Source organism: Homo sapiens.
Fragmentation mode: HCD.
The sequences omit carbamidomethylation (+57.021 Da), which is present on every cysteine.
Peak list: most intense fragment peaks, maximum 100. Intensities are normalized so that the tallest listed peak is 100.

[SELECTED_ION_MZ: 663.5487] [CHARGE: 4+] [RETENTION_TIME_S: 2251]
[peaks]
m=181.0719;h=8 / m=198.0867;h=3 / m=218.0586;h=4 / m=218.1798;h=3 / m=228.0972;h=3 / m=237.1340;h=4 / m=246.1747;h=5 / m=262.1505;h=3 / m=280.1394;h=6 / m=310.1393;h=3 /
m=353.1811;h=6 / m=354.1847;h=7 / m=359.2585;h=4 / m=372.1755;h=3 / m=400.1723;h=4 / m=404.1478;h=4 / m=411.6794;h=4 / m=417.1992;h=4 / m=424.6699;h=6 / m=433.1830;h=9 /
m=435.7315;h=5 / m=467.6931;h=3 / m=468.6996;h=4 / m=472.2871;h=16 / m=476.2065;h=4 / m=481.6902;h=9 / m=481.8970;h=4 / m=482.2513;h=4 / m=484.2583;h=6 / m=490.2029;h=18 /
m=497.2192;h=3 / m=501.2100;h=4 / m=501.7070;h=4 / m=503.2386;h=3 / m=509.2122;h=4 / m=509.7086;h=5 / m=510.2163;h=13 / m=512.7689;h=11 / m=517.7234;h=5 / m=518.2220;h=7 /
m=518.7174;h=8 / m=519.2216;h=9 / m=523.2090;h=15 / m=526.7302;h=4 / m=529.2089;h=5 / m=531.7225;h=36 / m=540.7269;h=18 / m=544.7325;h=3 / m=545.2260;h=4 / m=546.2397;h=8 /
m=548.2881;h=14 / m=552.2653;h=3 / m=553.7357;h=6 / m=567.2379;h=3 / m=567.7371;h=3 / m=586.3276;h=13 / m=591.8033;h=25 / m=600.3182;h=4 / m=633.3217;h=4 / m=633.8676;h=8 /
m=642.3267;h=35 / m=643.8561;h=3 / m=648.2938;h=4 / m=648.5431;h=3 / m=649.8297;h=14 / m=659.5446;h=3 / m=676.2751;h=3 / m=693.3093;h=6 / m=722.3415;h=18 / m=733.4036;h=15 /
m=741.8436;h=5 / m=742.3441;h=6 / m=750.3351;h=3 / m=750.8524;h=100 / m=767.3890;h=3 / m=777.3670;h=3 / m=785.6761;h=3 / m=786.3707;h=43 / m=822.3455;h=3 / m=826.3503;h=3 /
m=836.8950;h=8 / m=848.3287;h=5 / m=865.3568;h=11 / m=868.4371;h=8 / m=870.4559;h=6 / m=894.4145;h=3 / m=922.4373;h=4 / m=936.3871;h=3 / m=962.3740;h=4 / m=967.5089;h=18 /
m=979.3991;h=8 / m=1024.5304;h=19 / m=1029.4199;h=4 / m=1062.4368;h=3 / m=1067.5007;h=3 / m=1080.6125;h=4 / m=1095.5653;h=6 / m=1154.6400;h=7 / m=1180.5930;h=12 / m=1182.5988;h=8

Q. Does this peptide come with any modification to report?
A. Yes. To be listed: carbamylation on the N-terminus.

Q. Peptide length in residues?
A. It has 24 residues.

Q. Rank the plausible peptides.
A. [Carbamyl]-HVHEFGDNTAGCTSAGPHFNPLSR [0.99]

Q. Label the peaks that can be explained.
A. [(181.0719, "b1"), (218.0586, "int GC"), (237.1340, "int VH"), (262.1505, "y2"), (280.1394, "b2"), (417.1992, "b3"), (433.1830, "b7^2"), (435.7315, "y7^2"), (472.2871, "y4"), (481.6902, "b8-NH3^2"), (481.8970, "y13^3"), (484.2583, "y8^2"), (490.2029, "b8^2"), (512.7689, "y9^2"), (531.7225, "b9-H2O^2"), (540.7269, "b9^2"), (546.2397, "b4"), (548.2881, "y10^2"), (567.2379, "b10-H2O^2"), (567.7371, "b10-NH3^2"), (586.3276, "y5"), (591.8033, "y11^2"), (633.3217, "y12-H2O^2"), (642.3267, "y12^2"), (693.3093, "b5"), (722.3415, "y13^2"), (733.4036, "y6"), (741.8436, "y14-H2O^2"), (742.3441, "y14-NH3^2"), (750.3351, "b6"), (750.8524, "y14^2"), (777.3670, "y15-H2O^2"), (786.3707, "y15^2"), (836.8950, "y16^2"), (865.3568, "b7"), (870.4559, "y7"), (962.3740, "b8-NH3"), (967.5089, "y8"), (979.3991, "b8"), (1024.5304, "y9"), (1062.4368, "b9-H2O"), (1095.5653, "y10"), (1182.5988, "y11")]

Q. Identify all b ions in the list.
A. b1, b2, b3, b4, b5, b6, b7, b8 and b9.